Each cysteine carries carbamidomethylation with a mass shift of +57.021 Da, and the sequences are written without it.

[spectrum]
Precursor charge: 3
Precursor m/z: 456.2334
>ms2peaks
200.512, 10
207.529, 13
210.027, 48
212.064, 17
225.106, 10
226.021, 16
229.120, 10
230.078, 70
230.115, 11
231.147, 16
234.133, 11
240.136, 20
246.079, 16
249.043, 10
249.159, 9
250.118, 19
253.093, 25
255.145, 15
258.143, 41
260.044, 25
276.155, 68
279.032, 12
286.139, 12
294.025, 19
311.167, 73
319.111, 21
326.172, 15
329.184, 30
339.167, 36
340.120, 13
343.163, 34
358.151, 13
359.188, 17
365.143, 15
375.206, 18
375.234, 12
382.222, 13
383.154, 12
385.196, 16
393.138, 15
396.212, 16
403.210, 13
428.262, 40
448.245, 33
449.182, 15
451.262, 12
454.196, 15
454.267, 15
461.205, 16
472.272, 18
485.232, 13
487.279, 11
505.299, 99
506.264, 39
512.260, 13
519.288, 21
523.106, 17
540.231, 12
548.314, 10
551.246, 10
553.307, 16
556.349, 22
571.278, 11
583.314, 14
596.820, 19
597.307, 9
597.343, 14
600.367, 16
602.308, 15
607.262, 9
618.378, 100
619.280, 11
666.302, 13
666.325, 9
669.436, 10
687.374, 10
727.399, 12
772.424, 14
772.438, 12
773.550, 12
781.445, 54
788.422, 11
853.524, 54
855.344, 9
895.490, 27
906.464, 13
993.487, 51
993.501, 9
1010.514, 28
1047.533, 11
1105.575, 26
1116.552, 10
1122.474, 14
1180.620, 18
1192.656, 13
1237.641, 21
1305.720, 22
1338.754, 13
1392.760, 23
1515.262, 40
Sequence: EGGIDNYLTKEK 0.99
Modifications: none
Chemical formula: C59H95N15O22
Calculated monoisotopic mass: 1365.6776 Da
Explained intensity: 34%
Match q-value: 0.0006
From protein: Large ribosomal subunit protein bL28m (MRPL24, P36525)
Species: Saccharomyces cerevisiae
Order taken from the database: T9-K10, E11-K12
Peaks accounted for:
m/z 258.143: y2-18
m/z 276.155: y2
m/z 286.139: GID internal
m/z 339.167: b4-18
m/z 343.163: IDN internal
m/z 375.206: y9^3
m/z 382.222: y6-18^2
m/z 393.138: DNY internal
m/z 448.245: y7^2
m/z 454.196: b5-18
m/z 472.272: LTKE internal
m/z 505.299: y4
m/z 600.367: y5-18
m/z 618.378: y5
m/z 781.445: y6
m/z 895.490: y7
m/z 993.487: y8-17
m/z 1010.514: y8
m/z 1180.620: y10
m/z 1237.641: y11

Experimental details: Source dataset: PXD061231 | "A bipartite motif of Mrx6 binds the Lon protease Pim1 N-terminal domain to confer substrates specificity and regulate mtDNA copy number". The sample analysed here came from Saccharomyces cerevisiae. Experimental condition: material: mitochondria. Digest: trypsin. Tandem mass spectra were obtained on impact II. Note that fragments of known charge are reported as if singly charged.